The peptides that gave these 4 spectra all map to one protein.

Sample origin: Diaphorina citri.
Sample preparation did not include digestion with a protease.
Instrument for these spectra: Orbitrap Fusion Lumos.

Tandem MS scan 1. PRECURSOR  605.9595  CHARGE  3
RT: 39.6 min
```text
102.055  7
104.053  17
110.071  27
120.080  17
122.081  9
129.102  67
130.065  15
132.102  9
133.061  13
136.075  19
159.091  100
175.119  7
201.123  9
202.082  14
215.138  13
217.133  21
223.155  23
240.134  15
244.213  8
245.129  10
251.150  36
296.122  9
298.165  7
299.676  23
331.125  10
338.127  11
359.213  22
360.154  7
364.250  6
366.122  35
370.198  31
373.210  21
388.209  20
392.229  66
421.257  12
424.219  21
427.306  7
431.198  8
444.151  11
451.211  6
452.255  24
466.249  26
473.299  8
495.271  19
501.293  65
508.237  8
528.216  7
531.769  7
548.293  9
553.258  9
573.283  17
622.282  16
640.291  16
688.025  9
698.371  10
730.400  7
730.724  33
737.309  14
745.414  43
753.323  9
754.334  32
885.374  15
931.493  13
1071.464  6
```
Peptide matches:
  HIHLPFWMNSEKYN: 99%
Annotated peaks: {"159.091": "W immonium", "501.293": "b4", "745.414": "b6", "251.150": "b2", "754.334": "y6", "370.198": "b3-H2O", "110.071": "H immonium", "466.249": "b7++", "299.676": "b5++", "223.155": "a2", "424.219": "y3", "217.133": "internal-PF-CO", "373.210": "b6++", "388.209": "b3", "136.075": "Y immonium", "495.271": "internal-HLPF", "120.080": "F immonium", "104.053": "M immonium", "640.291": "y5", "622.282": "y5-H2O", "885.374": "y7", "202.082": "internal-NS", "737.309": "y6-NH3", "133.061": "y1", "931.493": "b7", "245.129": "internal-PF", "331.125": "internal-NSE", "553.258": "y4", "296.122": "y2", "508.237": "internal-SEKY", "473.299": "a4", "531.769": "b8++", "102.055": "E immonium", "1071.464": "y8"}

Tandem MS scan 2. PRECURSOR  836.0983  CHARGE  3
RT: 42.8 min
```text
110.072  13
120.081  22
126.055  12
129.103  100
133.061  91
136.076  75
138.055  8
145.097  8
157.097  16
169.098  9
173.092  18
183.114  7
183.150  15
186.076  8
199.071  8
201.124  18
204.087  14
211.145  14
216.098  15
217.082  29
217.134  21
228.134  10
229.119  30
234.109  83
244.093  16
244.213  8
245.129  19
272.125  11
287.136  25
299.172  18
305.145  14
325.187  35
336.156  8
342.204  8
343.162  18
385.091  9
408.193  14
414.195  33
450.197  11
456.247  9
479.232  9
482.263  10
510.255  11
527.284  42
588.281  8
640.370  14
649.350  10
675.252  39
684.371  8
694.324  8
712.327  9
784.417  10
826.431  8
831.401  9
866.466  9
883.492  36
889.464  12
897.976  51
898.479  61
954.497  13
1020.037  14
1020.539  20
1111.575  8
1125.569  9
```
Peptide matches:
  IDLNAIKDPMGSSKPINPFYATN: 99%
Annotated peaks: {"133.061": "y1", "234.109": "y2", "136.076": "Y immonium", "898.479": "b17++ iso1", "897.976": "b17++", "527.284": "b5", "883.492": "b8", "325.187": "internal-PIN", "229.119": "b2", "217.082": "y2-NH3", "287.136": "y3-H2O", "120.081": "F immonium", "217.134": "internal-PF-CO", "1020.539": "b19++ iso1", "245.129": "internal-PF", "173.092": "internal-AT", "201.124": "a2", "343.162": "internal-DLN", "299.172": "internal-LNA", "183.150": "internal-PI-CO", "216.098": "y2-H2O", "640.370": "b6", "408.193": "internal-PFY", "305.145": "y3", "211.145": "internal-PI", "1020.037": "b19++", "889.464": "b17-NH3++", "510.255": "b5-NH3", "450.197": "y4-H2O", "784.417": "b15++", "228.134": "internal-LN", "482.263": "b9-NH3++", "479.232": "internal-PFYA", "456.247": "b4", "866.466": "b8-NH3", "712.327": "y6", "145.097": "internal-AT-CO", "694.324": "y6-H2O", "588.281": "internal-PMGSSK", "1111.575": "b10", "336.156": "internal-YAT", "342.204": "b3"}

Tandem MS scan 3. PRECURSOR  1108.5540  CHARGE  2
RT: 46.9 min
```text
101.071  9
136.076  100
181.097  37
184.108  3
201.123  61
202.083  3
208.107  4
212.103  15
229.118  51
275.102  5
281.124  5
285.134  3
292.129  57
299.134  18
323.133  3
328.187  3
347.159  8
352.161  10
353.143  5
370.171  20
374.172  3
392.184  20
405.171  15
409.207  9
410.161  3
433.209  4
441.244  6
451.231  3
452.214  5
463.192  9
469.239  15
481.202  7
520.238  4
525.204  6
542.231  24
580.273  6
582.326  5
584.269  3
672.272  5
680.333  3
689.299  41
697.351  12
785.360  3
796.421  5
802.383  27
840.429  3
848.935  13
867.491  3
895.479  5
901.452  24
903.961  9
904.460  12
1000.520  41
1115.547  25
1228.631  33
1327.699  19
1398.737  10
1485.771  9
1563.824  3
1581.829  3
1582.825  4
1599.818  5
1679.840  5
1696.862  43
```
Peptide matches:
  DIYQPNSAVLDVVIFHRDD: 99%
Annotated peaks: {"136.076": "Y immonium", "201.123": "a2", "292.129": "internal-YQ", "229.118": "b2", "1696.862": "y15", "689.299": "y5", "1000.520": "y8", "1228.631": "y10", "802.383": "y6", "1115.547": "y9", "542.231": "y4", "901.452": "y7", "392.184": "b3", "370.171": "internal-PNSA", "1327.699": "y11", "299.134": "internal-PNS", "469.239": "internal-PNSAV", "212.103": "internal-PN", "405.171": "y3", "848.935": "y15++", "904.460": "y16-NH3++", "1398.737": "y12", "1485.771": "y13", "101.071": "Q immonium", "903.961": "y16-H2O++", "525.204": "y4-NH3", "281.124": "internal-PNS-H2O", "582.326": "internal-PNSAVL", "1679.840": "y15-NH3", "672.272": "y5-NH3", "1599.818": "y14", "520.238": "b4", "202.083": "internal-NS", "285.134": "internal-FH", "374.172": "b3-H2O", "785.360": "y6-NH3", "328.187": "internal-VLD", "840.429": "y15-NH3++", "184.108": "internal-PN-CO"}

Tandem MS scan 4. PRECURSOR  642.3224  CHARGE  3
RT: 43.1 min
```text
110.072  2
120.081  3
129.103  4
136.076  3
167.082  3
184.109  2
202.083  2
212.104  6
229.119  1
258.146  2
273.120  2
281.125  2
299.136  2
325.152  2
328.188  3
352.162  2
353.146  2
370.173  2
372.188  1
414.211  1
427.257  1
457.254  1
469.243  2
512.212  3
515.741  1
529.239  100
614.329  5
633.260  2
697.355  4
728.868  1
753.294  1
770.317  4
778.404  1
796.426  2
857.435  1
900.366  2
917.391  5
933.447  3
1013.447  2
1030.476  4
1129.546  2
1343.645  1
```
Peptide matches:
  PNSAVLDVVIFHRDDNN: 99%
Annotated peaks: {"212.104": "b2", "917.391": "y7", "1030.476": "y8", "697.355": "b7", "770.317": "y6", "328.188": "internal-VLD", "120.081": "F immonium", "281.125": "b3-H2O", "273.120": "internal-NSA", "299.136": "b3", "469.243": "b5", "184.109": "a2", "353.146": "b4-NH3", "1129.546": "y9", "110.072": "H immonium", "370.173": "b4", "258.146": "internal-SAV", "900.366": "y7-NH3", "633.260": "y5", "1013.447": "y8-NH3", "352.162": "b4-H2O", "796.426": "b8", "778.404": "y13++", "427.257": "internal-VLDV", "372.188": "internal-NSAV", "857.435": "y15++", "728.868": "y12++", "753.294": "y6-NH3", "1343.645": "y11", "515.741": "y8++"}

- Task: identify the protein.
  Allergen Cr-PI (LOC103514781, A0A1S4EI64).

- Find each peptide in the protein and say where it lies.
  HIHLPFWMNSEKYN (237-250), IDLNAIKDPMGSSKPINPFYATN (467-489), DIYQPNSAVLDVVIFHRDD (994-1012), PNSAVLDVVIFHRDDNN (998-1014).

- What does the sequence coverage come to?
  The peptides cover 58 of the 1078 residues, i.e. 5%.